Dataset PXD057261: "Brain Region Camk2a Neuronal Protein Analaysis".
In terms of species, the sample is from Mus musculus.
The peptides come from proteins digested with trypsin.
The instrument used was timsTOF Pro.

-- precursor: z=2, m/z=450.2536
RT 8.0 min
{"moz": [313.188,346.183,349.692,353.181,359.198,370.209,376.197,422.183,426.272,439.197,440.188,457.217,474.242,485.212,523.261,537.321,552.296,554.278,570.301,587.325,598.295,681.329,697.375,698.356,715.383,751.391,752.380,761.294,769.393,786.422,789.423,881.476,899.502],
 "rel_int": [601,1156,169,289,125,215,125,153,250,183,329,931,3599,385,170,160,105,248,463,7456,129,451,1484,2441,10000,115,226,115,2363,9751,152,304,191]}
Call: IAQLQNGR
Match confidence: 0.99
Other possibilities: -
Mods: none | Formula: C37H66N14O12 | Monoisotopic mass: 898.4985 Da | Matched intensity: 88% | Observed mass: 898.493 Da | Order taken from the database: N6-R8
Annotation: b3 at 313.188, y3 at 346.183, internal QLQ at 370.209, b4 at 426.272, y4-NH3 at 457.217, y4 at 474.242, y5-NH3 at 570.301, y5 at 587.325, y6-NH3 at 698.356, y6 at 715.383, y7-NH3 at 769.393, y7 at 786.422, p at 899.502